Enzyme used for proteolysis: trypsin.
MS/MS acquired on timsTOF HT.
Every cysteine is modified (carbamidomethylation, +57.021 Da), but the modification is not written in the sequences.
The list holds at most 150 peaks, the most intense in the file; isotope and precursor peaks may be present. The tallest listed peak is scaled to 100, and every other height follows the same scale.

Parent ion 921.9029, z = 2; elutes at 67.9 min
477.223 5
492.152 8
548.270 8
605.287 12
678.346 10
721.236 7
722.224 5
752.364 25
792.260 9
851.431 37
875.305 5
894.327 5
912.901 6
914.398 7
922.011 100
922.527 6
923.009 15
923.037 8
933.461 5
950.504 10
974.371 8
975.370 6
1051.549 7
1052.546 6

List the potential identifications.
{"(-17.03)-QCGYNDATVVFGAADGSK": "99%"}

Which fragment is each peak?
477.223 (y5), 492.152 (b4), 548.270 (y6), 605.287 (y7), 721.236 (b6), 752.364 (y8), 792.260 (b7), 851.431 (y9), 875.305 (b8-18), 912.901 (precursor-18^2), 933.461 (y10-17), 950.504 (y10), 974.371 (b9-18), 975.370 (b9-18 iso1), 1051.549 (y11), 1052.546 (y11 iso1)

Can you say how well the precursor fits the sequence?
The computed m/z is 921.9018; the error is therefore +1.2 ppm.